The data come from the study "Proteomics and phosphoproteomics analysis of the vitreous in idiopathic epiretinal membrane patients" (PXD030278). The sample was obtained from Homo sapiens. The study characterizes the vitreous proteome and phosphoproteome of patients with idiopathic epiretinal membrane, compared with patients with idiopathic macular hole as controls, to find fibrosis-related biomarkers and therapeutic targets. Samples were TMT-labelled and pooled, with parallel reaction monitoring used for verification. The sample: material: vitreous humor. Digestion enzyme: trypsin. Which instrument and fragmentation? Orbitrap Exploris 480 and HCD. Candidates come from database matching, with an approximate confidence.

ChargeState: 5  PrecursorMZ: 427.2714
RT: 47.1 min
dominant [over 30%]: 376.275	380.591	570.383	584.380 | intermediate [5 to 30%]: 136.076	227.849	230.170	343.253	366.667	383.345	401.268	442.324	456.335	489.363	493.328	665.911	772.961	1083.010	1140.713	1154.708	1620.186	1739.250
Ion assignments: 376.28: y1; 489.36: y2; 401.27: b3^2; 493.33: b5^2; 584.38: b7^2; 665.91: b8^2; 772.96: b10^2; 136.08: immonium Y; 230.17: cleaved tag
Call: [TMT6plex]-VK[TMT6plex]DLAT[Dehydrated]VYVDVLK[TMT6plex]
Match confidence: highly likely, 85%
Modified residues: a TMT 6/10/11-plex tag on the N-terminus, a TMT 6/10/11-plex tag on K2, dehydration on T6 and a TMT 6/10/11-plex tag on K13
Chemical formula: C92[13C]12H173N18[15N]3O25
Precursor mass error: -0.9 ppm
Cleavages seen: 7 of 12
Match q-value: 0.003
Source protein: Apolipoprotein A-I (APOA1, P02647)
Position in protein: 35-47
Observed mass: 2131.321 Da